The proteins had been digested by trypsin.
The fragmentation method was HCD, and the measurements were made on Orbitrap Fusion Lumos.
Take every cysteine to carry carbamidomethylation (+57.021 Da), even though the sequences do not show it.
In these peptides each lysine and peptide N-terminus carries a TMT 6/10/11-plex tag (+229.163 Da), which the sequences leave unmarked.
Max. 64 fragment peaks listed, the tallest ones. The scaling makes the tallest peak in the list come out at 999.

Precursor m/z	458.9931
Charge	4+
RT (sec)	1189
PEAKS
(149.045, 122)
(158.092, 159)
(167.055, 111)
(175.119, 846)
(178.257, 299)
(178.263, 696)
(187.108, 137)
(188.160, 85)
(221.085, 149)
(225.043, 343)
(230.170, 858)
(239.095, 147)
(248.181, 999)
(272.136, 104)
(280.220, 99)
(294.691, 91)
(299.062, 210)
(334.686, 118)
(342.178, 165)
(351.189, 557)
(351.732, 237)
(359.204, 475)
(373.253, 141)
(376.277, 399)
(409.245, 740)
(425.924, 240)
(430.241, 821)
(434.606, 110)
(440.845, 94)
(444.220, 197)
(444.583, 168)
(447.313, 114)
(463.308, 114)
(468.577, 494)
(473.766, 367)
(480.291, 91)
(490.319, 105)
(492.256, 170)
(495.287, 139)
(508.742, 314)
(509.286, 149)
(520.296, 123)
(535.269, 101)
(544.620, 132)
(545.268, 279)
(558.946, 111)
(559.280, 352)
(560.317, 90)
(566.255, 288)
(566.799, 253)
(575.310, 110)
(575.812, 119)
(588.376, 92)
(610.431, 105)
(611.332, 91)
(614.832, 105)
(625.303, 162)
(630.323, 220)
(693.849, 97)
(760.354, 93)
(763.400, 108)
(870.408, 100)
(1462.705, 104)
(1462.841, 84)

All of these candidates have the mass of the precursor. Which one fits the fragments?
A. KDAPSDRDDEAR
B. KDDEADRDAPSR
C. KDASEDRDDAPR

It is B, KDDEADRDAPSR. b and y ions matched in the spectrum: 3 for A, 15 for B and 4 for C.

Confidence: firm
Interpreted peaks:
| m/z | ion |
|---|---|
| 175.119 | y1 |
| 359.204 | y3 |
| 430.241 | y4 |
| 545.268 | y5 |
| 351.189 | y6²⁺ |
| 444.220 | y8²⁺ |
| 508.742 | y9²⁺ |
| 566.255 | y10²⁺ |
| 351.732 | b2²⁺ |
| 409.245 | b3²⁺ |
| 473.766 | b4²⁺ |
| 509.286 | b5²⁺ |
| 566.799 | b6²⁺ |
| 468.577 | b8³⁺ |
| 492.256 | b9³⁺ |
| 158.092 | y1-NH3 |
| 342.178 | y3-NH3 |
| 870.408 | y8-NH3 |
| 693.849 | b8-NH3²⁺ |
| 272.136 | internal-DR |
| 230.170 | intact tag |